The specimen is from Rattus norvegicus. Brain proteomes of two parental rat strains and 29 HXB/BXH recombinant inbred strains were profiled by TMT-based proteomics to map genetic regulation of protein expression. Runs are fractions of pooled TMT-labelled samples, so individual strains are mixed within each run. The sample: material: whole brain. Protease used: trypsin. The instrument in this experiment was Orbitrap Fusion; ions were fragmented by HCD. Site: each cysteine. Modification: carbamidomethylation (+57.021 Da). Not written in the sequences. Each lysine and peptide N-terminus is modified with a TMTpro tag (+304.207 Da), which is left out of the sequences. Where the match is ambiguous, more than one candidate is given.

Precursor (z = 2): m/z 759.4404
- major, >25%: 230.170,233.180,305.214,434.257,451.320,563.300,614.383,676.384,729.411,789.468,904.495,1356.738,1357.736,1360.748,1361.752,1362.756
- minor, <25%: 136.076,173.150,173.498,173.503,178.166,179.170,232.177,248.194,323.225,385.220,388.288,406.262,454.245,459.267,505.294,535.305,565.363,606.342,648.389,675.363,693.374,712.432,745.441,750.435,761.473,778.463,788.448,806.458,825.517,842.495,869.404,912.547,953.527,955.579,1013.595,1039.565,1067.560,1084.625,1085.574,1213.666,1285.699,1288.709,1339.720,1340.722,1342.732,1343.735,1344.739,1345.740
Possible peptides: {"EATSLFNK": "very likely"}
Modified residues: only the fixed ones
Molecular formula: C56[13C]14H114N12[15N]4O20
Calculated monoisotopic mass: 1516.8746 Da
Precursor mass error: -5.5 ppm
Backbone bonds with an ion: 7 of 7
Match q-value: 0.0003
Protein match: Testis development-related protein (Tdrp, Q498E2)
Organism: Rattus norvegicus
Precursor neutral mass: 1516.866 Da
Peak annotations: y1 at 451.320; y2 at 565.363; y3 at 712.432; y4 at 825.517; y5 at 912.547; y6 at 1013.595; y7 at 1084.625; b1 at 434.257; b2 at 505.294; b3 at 606.342; b4 at 693.374; b5 at 806.458; b6 at 953.527; b7 at 1067.560; b4-H2O at 675.363; b5-H2O at 788.448; a1 at 406.262; a5 at 778.463; precursor-H2O 2+ at 750.435; whole tag at 305.214